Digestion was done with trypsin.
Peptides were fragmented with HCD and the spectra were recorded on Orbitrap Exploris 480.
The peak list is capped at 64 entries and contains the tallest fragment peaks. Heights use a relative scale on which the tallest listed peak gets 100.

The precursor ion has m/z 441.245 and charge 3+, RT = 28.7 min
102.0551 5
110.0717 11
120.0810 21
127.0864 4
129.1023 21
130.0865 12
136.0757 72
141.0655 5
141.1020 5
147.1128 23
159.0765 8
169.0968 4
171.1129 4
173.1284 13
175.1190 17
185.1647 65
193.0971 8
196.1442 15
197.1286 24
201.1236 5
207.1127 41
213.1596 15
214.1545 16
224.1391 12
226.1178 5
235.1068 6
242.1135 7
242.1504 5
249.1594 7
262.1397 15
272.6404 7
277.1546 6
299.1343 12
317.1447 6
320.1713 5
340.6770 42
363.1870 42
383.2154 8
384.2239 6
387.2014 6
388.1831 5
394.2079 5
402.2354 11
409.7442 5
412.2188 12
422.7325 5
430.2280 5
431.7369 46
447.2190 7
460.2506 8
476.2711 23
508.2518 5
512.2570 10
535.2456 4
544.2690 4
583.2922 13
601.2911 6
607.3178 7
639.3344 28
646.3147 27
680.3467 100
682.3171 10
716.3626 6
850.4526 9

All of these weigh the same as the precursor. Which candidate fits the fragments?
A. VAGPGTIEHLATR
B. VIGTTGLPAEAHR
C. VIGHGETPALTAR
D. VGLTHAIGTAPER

Option B. Number of matched b and y ions: 2 for A, 8 for B, 2 for C and 1 for D.

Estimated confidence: 0.99
Identified fragments: 175.1190 -> y1, 383.2154 -> y3, 512.2570 -> y4, 583.2922 -> y5, 680.3467 -> y6, 340.6770 -> y6(2+), 850.4526 -> y8, 213.1596 -> b2, 185.1647 -> a2, 317.1447 -> internal GTTG, 102.0551 -> immonium E, 110.0717 -> immonium H